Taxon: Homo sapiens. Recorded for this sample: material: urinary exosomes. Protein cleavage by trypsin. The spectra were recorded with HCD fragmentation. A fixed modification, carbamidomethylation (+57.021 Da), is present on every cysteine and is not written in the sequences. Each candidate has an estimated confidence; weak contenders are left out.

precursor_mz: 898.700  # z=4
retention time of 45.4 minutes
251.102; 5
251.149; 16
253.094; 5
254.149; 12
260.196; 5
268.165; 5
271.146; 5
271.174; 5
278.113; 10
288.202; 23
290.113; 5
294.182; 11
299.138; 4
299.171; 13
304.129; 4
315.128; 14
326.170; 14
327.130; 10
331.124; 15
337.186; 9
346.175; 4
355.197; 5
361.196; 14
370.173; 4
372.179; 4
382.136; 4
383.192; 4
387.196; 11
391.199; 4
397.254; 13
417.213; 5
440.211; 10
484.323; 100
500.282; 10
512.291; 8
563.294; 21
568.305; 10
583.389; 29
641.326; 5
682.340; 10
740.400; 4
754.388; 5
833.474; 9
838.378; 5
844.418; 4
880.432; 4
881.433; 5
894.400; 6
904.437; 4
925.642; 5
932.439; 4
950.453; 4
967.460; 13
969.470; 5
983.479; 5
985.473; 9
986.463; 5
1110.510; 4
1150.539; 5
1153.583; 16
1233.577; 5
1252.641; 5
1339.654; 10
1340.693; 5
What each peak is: 260.196 is y2 | 397.254 is y3 | 512.291 is y4 | 641.326 is y5 | 740.400 is y6 | 983.479 is y8 | 1153.583 is y10 | 1252.641 is y11 | 355.197 is b3 | 568.305 is b5 | 754.388 is b6 | 985.473 is b9 | 337.186 is b3-H2O | 880.432 is b8-H2O | 967.460 is b9-H2O | 881.433 is b8-H2O M+1
Shortlist: {"KPEVNWGSSVQAGSYNLALSYSVGLNEVEDHIK isolated at M+1": 0.85}
Modifications: none
Molecular formula: C159H244N42O53
Monoisotopic mass: 3589.7689 Da
Intensity explained: 20%
Cleavages seen: 12 of 32
Taxon: Homo sapiens